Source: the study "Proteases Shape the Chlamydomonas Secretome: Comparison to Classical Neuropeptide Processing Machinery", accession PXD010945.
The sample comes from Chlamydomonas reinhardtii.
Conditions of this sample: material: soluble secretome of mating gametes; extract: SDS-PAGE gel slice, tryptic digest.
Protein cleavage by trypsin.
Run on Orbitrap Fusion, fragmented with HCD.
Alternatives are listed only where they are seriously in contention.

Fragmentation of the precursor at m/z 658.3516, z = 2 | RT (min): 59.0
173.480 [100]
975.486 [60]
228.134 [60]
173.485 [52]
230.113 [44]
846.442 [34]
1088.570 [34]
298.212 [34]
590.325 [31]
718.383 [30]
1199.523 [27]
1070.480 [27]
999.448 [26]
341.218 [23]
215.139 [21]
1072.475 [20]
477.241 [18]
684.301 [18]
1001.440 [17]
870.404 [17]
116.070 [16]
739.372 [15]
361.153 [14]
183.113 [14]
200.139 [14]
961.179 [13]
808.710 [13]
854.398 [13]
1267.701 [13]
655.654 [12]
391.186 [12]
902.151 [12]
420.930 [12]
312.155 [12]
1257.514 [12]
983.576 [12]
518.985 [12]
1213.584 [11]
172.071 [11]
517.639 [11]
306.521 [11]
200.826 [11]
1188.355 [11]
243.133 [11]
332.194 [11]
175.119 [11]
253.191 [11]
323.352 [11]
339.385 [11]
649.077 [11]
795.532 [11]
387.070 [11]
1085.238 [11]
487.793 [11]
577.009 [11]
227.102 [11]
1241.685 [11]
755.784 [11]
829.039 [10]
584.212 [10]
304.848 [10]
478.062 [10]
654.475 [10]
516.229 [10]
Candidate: INIEQQINTSR (firm)
Theoretical neutral mass: 1314.6892 Da
Mass error: -0.4 ppm
Backbone bonds with an ion: 7 of 10
Source protein: Phosphoglycerate dehydrogenase (CHLRE_07g344400v5, A0A2K3DKV5)
Measured neutral mass: 1314.689 Da
Specificity: one end was not made by the enzyme
Marked peaks: 975.486 y8; 228.134 b2; 846.442 y7; 1088.570 y9; 590.325 y5; 718.383 y6; 341.218 b3; 477.241 y4; 200.139 a2; 175.119 y1